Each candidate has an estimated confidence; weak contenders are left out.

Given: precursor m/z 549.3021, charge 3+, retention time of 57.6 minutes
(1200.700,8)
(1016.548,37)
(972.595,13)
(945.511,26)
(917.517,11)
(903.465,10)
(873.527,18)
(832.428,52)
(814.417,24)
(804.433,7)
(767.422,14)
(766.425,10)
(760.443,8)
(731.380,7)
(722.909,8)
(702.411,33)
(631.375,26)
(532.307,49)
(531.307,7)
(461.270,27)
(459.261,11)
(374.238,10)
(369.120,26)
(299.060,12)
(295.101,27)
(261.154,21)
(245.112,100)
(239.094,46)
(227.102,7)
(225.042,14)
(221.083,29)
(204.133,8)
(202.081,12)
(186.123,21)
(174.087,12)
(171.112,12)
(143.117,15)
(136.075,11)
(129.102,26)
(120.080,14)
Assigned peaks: 120.080 immonium F, 174.087 a2, 202.081 b2, 227.102 y2-18, 245.112 y2, 722.909 y13^2+, 766.425 y14^2+
Putative IDs:
1. NSDLVIRAKFVGTPE (60%)
2. none of these (40%)

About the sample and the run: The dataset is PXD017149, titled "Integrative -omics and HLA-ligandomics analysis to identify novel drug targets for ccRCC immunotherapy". Sample origin: Homo sapiens. HLA ligandomics of clear cell renal cell carcinoma tumors, paired non-tumor kidney tissue and benign tissues was used to find tumor-exclusive HLA-presented peptides. These were intersected with ccRCC-enriched pathway genes from transcriptomics to propose immunotherapy targets. HLA class I (W6/32) and class II (Tü39, L243) peptide complexes immunoaffinity purified from tissue; peptides analysed by reversed-phase nanoLC-MS/MS on LTQ Orbitrap, five technical replicates per sample; Proteome Discoverer search, unspecific cleavage, 5% FDR. Recorded for this sample: material: tumor tissue; clinical group: clear cell renal cell carcinoma; extract: HLA class II peptides (Tü39 and L243 immunoprecipitation). Proteolytic digestion was not part of the sample preparation. Peptides were fragmented with HCD and the spectra were recorded on LTQ Orbitrap.